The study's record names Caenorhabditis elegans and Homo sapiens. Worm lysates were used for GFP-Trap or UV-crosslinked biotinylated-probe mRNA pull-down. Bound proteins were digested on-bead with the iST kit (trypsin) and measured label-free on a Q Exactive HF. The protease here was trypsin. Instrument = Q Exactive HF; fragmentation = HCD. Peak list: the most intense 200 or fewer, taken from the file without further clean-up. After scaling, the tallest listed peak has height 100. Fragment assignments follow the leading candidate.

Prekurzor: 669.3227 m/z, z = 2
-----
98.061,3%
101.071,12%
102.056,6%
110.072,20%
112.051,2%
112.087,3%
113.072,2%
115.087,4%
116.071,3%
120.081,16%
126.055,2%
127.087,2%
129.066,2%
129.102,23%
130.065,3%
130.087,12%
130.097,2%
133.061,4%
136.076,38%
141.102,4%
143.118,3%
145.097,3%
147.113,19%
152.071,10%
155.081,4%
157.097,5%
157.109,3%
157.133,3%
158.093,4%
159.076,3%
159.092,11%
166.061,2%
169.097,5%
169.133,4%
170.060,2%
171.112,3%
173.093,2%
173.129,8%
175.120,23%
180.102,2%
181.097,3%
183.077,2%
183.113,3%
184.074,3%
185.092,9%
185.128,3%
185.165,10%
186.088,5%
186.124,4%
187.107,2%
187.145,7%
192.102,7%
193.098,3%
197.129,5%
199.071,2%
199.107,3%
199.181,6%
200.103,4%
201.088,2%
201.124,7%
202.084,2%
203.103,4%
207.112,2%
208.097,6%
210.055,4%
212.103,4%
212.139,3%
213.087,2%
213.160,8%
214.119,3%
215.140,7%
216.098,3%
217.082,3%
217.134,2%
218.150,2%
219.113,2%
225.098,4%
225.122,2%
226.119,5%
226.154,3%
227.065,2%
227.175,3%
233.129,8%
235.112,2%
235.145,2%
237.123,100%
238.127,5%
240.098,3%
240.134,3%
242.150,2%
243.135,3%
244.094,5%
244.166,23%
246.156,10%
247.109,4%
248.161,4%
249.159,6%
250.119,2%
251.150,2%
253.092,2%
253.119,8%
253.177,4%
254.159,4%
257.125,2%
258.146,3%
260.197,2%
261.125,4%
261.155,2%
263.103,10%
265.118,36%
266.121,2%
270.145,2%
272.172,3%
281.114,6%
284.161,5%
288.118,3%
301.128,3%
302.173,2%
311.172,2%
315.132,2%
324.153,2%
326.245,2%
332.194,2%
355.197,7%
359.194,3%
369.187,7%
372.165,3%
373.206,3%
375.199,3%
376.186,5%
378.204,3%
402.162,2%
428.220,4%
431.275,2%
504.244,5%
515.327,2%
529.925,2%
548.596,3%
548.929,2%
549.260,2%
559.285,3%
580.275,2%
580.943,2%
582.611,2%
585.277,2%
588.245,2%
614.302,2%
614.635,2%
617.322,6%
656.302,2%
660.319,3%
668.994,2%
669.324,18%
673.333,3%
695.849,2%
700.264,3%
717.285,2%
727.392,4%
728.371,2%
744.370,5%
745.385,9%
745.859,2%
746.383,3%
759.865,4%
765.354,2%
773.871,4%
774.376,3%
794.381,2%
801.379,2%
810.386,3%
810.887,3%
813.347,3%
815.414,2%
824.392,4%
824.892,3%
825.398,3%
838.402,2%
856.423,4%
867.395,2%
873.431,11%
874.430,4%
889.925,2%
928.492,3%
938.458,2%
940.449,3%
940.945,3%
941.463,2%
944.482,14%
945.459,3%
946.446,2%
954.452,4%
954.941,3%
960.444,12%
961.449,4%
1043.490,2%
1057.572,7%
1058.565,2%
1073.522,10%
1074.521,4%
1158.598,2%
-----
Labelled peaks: {"102.056": "Imm-E", "129.102": "y1-H2O", "130.087": "y1-NH3", "136.076": "Imm-Y", "147.113": "y1", "159.092": "Imm-W", "226.154": "y2-H2O", "237.123": "a2", "238.127": "a2 13C", "244.166": "y2", "247.109": "b2-H2O", "265.118": "b2", "266.121": "b2 13C", "288.118": "int(SEA)", "315.132": "int(EAN)", "355.197": "y3-H2O", "372.165": "int(ANW)", "373.206": "y3", "378.204": "b3", "402.162": "int(SEAN)", "559.285": "y4", "656.302": "y5-NH3", "660.319": "parent-H2O++", "669.324": "parent++", "673.333": "y5", "744.370": "y6", "960.444": "y8", "961.449": "y8 13C", "1073.522": "y9", "1074.521": "y9 13C"}
Rank 1: TYLSEANWEPK
Match probability: 99%
Could also be: none close
Molecular formula: C61H88N14O20; Theoretical neutral mass: 1336.6299 Da; Share of listed intensity explained: 36%; Backbone bonds with an ion: 8 of 10; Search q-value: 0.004; Source protein: PERMeable eggshell (perm-4, O44144); Position in protein: 192-202; Cleavage: one end was not made by the enzyme